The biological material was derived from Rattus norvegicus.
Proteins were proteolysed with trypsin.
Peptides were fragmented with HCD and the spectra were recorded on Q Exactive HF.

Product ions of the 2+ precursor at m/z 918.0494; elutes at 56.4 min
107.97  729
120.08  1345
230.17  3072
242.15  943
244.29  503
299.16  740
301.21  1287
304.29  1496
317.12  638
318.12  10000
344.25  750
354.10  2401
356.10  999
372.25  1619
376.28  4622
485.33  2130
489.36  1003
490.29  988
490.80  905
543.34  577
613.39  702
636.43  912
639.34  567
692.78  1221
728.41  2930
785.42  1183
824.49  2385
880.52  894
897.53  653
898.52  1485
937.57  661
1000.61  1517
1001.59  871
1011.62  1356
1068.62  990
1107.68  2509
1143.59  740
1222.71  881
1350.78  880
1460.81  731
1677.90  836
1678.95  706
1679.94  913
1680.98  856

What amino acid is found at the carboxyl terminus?
Lysine, symbol K.

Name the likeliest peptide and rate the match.
(tmt)-AAIQDGLLGMFLK(tmt), confident

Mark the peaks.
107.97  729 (unknown)
120.08  1345 (imm(F))
230.17  3072 (intact tag)
242.15  943 (internal IQ)
244.29  503 (unknown)
299.16  740 (unknown)
301.21  1287 (b1)
304.29  1496 (unknown)
317.12  638 (unknown)
318.12  10000 (unknown)
344.25  750 (a2)
354.10  2401 (unknown)
356.10  999 (unknown)
372.25  1619 (b2)
376.28  4622 (y1)
485.33  2130 (b3)
489.36  1003 (y2)
490.29  988 (unknown)
490.80  905 (unknown)
543.34  577 (unknown)
613.39  702 (b4)
636.43  912 (y3)
639.34  567 (unknown)
692.78  1221 (unknown)
728.41  2930 (b5)
785.42  1183 (b6)
824.49  2385 (y5)
880.52  894 (b7-H2O)
897.53  653 (unknown)
898.52  1485 (b7)
937.57  661 (y6)
1000.61  1517 (unknown)
1001.59  871 (unknown)
1011.62  1356 (b8)
1068.62  990 (b9)
1107.68  2509 (y8)
1143.59  740 (unknown)
1222.71  881 (y9)
1350.78  880 (y10)
1460.81  731 (unknown)
1677.90  836 (unknown)
1678.95  706 (unknown)
1679.94  913 (unknown)
1680.98  856 (unknown)